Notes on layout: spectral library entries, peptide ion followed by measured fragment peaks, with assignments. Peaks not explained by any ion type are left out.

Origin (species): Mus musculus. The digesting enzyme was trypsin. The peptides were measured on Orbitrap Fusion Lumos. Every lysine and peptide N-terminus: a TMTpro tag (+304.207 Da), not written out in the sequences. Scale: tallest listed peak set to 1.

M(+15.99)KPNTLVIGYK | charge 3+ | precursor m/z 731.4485
136.076 : 0.079 = imm(Y)
305.214 : 0.467 = whole tag
313.150 : 0.107 = internal PNT
426.234 : 0.064 = internal PNTL
451.320 : 0.736 = y1
452.250 : 0.103 = b1
671.404 : 1.000 = y3
784.489 : 0.771 = y4
820.552 : 0.288 = b2-64
883.558 : 0.216 = y5
884.550 : 0.084 = b2
996.638 : 0.135 = y6
1132.697 : 0.333 = b5-64
1196.695 : 0.159 = b5
1245.781 : 0.550 = b6-64
1281.786 : 0.127 = a6
1291.763 : 0.072 = b6-18
1308.776 : 0.149 = y9
1309.778 : 0.266 = b6
1344.843 : 0.076 = b7-64
1408.844 : 0.202 = b7
1521.936 : 0.070 = b8
Probability correct: 99%

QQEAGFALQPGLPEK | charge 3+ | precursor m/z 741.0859
120.081 : 0.498 = imm(F)
155.081 : 0.179 = internal PG
268.165 : 0.068 = internal PGL
305.215 : 0.262 = whole tag
433.273 : 0.106 = b1
451.320 : 0.610 = y1
561.332 : 0.078 = b2
580.364 : 0.103 = y2
677.416 : 1.000 = y3
690.374 : 0.239 = b3
761.411 : 0.231 = b4
818.434 : 0.658 = b5
944.575 : 0.211 = y6
965.503 : 0.182 = b6
1008.550 : 0.056 = a7
1036.540 : 0.243 = b7
1149.625 : 0.147 = b8
1277.681 : 0.061 = b9
Probability correct: 99%